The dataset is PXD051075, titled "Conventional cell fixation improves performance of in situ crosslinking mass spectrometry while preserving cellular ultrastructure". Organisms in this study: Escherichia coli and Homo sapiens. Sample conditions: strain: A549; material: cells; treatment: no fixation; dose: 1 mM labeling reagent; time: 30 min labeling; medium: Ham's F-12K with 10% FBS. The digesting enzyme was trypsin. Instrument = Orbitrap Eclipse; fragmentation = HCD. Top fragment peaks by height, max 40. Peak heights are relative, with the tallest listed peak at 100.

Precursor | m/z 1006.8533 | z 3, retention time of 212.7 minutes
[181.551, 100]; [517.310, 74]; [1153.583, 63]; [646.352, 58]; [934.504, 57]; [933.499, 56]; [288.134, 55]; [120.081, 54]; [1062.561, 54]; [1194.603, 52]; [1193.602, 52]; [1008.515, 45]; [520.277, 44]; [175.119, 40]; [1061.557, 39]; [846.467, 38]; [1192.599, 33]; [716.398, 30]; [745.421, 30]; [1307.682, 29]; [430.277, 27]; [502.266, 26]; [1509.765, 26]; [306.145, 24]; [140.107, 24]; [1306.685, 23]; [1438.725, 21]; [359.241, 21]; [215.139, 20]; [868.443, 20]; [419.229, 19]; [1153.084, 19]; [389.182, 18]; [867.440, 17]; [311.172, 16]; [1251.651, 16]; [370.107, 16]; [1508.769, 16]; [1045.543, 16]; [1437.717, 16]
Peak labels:
- y4, 517.310
- y5, 646.352
- y8+i, 934.504
- y8, 933.499
- b3-H2O, 288.134
- immonium F, 120.081
- b5, 520.277
- y1, 175.119
- y9, 1061.557
- y7, 846.467
- y10, 1192.599
- b7, 716.398
- y6, 745.421
- y3, 430.277
- b5-H2O, 502.266
- b3, 306.145
- y2, 359.241
- internal-IT, 215.139
- b4, 419.229
- internal-VPGG, 311.172
First choice: ASFITPVPGGVGPMTVAMLMQSTVESAK[Propionyl]R
Confidence: 90%
Mods: propionylation on K28
Molecular formula: C132H220N34O40S3
Precursor error: -0.2 ppm
Intensity explained: 54%
From protein: C-1-tetrahydrofolate synthase, cytoplasmic (MTHFD1, P11586)
Location: 265-293
Protein's organism: Homo sapiens